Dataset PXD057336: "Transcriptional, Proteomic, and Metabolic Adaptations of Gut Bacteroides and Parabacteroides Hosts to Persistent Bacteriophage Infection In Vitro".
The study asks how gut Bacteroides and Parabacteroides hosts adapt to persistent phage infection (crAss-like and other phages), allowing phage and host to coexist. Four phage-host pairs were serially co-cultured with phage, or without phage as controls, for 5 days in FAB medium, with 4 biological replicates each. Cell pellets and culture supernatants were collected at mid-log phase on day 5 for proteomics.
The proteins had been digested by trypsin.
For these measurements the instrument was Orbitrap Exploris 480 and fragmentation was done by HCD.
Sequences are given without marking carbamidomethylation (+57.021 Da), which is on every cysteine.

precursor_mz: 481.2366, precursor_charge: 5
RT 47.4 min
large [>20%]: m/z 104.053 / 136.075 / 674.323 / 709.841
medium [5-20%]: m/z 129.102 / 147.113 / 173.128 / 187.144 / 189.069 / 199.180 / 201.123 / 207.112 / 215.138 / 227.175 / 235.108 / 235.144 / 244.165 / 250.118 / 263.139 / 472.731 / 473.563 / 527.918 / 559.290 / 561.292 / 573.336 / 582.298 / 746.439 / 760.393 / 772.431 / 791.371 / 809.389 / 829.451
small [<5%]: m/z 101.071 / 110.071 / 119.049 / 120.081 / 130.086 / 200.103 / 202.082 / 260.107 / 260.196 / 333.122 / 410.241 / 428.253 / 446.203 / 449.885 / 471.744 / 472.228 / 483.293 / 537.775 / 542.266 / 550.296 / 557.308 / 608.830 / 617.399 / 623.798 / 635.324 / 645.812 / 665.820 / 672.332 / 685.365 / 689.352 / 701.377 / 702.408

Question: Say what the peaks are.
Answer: 147.113 (y1 +K), 244.165 (y2 +P), 557.308 (y5 +AQN), 672.332 (y6 +D), 809.389 (y7 +H), 537.775 (y9++ +HK), 645.812 (y11++ +SE), 674.323 (y12++ +G), 449.885 (y12+++), 709.841 (y13++ +A), 473.563 (y13+++), 791.371 (y14++ +Y), 527.918 (y14+++), 227.175 (b2 +LL), 428.253 (b4 +SN), 559.290 (b5 +M), 129.102 (y1-H2O), 130.086 (y1-NH3), 410.241 (b4-H2O), 542.266 (b5-NH3), 199.180 (a2), 173.128 (internal-LS-CO), 200.103 (internal-AQ), 201.123 (internal-LS), 202.082 (internal-SN), 207.112 (internal-YA-CO), 235.108 (internal-YA), 235.144 (internal-YV-CO), 263.139 (internal-YV), 333.122 (internal-SNM), 101.071 (Q immonium), 104.053 (M immonium), 110.071 (H immonium), 136.075 (Y immonium)

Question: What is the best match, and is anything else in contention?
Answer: LLSNMYVYAGSEHKHDAQNPK
Confidence: 0.99